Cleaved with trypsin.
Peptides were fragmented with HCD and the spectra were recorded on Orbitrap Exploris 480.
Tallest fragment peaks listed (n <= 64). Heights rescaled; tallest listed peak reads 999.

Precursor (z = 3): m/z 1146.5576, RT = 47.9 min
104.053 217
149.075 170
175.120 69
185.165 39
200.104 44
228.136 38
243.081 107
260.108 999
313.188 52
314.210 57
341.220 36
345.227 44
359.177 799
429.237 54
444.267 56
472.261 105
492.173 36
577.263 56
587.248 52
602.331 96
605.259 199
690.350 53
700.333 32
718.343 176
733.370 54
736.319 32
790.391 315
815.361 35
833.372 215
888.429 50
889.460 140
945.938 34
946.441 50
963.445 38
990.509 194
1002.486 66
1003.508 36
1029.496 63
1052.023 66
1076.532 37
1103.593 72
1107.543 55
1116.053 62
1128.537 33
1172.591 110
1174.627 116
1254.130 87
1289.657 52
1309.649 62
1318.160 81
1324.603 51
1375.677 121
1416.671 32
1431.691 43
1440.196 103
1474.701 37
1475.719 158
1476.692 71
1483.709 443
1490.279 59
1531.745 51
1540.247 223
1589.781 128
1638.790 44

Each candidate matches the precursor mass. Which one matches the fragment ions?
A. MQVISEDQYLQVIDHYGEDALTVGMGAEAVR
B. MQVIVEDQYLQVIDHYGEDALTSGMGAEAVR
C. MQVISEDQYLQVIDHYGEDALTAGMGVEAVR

Choose A, MQVISEDQYLQVIDHYGEDALTVGMGAEAVR. In terms of matched b and y ions, the counts are 28 for A, 11 for B and 25 for C.

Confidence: 99%
Fragment matches: {"104.053": "immonium M", "175.120": "y1", "228.136": "QV internal", "243.081": "b2-17", "260.108": "b2", "314.210": "LTV internal", "341.220": "QVI internal", "345.227": "y3", "359.177": "b3", "429.237": "VISE internal", "444.267": "a4", "472.261": "b4", "602.331": "y6", "733.370": "y7", "790.391": "y8", "888.429": "y17^2+", "889.460": "y9", "945.938": "y18^2+", "946.441": "y18^2+ isotope", "990.509": "y10", "1002.486": "y19^2+", "1052.023": "y20^2+", "1103.593": "y11", "1107.543": "y21-17^2+", "1116.053": "y21^2+", "1172.591": "y22^2+", "1174.627": "y12", "1254.130": "y23^2+", "1289.657": "y13", "1309.649": "y24-17^2+", "1318.160": "y24^2+", "1375.677": "y25^2+", "1440.196": "y26^2+", "1474.701": "y27-18^2+", "1475.719": "y15", "1483.709": "y27^2+", "1531.745": "y28-17^2+", "1540.247": "y28^2+", "1589.781": "y29^2+", "1638.790": "y16"}